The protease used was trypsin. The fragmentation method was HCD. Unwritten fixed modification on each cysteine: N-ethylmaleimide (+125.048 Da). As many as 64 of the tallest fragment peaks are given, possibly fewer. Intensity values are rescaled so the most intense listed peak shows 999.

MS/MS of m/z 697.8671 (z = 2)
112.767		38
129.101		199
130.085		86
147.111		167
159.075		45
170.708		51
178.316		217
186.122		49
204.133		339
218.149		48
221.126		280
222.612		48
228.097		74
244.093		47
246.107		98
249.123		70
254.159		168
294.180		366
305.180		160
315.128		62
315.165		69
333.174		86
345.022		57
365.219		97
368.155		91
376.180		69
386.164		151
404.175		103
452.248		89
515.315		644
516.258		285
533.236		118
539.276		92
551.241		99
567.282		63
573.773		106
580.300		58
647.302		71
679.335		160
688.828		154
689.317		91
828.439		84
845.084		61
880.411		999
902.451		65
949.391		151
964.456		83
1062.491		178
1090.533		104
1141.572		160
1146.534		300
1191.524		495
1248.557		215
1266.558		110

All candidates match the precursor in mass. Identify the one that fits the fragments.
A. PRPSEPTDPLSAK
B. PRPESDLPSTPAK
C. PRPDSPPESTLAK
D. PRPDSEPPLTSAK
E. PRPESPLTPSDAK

A fits best. Matched ions (b and y): 10 for A, 6 for B, 4 for C, 6 for D and 7 for E.

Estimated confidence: 0.99
Annotated peaks: y1-H2O (129.101); y1-NH3 (130.085); y1 (147.111); y2 (218.149); b2 (254.159); y3 (305.180); y5 (515.315); b5 (567.282); b6-NH3 (647.302); y8 (828.439); b8 (880.411); b10 (1090.533); y11 (1141.572)